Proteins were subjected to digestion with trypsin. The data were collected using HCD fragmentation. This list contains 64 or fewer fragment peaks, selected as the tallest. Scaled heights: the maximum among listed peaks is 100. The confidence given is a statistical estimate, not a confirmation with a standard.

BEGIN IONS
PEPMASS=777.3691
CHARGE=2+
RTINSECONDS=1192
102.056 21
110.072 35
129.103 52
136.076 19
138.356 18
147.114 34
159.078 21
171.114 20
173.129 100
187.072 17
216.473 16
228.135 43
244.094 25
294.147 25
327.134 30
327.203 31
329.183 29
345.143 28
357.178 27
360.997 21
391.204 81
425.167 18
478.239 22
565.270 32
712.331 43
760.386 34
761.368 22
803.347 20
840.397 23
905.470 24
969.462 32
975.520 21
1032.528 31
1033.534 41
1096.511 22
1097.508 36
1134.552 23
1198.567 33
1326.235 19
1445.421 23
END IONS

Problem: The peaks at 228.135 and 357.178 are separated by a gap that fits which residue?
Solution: They sit 129.043 apart, and that matches glutamate (E) (residue mass 129.043).

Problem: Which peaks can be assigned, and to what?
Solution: immonium E (102.056) | y1-H2O+ (129.103) | y1+ (147.114) | b2+ (171.114) | b3+ (228.135) | internal GGE (244.094) | y2+ (294.147) | y3-CH4SO+ (327.203) | a4+ (329.183) | internal GGET (345.143) | b4+ (357.178) | y3+ (391.204) | y4+ (478.239) | y5+ (565.270) | y6+ (712.331) | y7+ (840.397) | y10+ (1096.511)

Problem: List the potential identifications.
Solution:
#1 LGGETGAQQFSSPM(+15.99)K | 99%